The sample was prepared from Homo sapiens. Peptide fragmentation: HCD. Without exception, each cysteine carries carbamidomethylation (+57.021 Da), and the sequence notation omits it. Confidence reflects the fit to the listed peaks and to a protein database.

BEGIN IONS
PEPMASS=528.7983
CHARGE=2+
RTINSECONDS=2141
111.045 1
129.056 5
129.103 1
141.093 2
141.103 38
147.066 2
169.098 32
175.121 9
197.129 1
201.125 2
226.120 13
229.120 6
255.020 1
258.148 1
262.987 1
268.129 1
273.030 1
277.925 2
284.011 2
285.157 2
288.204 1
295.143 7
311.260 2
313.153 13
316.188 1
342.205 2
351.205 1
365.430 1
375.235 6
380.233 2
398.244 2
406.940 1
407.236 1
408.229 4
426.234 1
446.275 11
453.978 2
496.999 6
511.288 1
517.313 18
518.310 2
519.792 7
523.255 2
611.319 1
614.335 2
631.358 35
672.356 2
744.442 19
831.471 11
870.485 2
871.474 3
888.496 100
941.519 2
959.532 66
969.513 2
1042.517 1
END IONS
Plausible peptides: {"APGSLNAASLR": 0.95}
Precursor error: +9.2 ppm; Backbone bonds with an ion: 9 of 10; Protein's organism: Homo sapiens; Residues the ladder does not order: A1-P2
Peak labels:
a2 141.103
b2 169.098
y1 175.121
internal-SL 201.125
b3 226.120
internal-GSL 258.148
a4 285.157
y2 288.204
b4-H2O 295.143
b4 313.153
y3 375.235
a5 398.244
y8-H2O^2+ 407.236
b5-H2O 408.229
b5 426.234
y4 446.275
y5 517.313
p-H2O^2+ 519.792
b6-NH3 523.255
b7 611.319
y6-NH3 614.335
y6 631.358
y7 744.442
y8 831.471
y9-H2O 870.485
y9-NH3 871.474
y9 888.496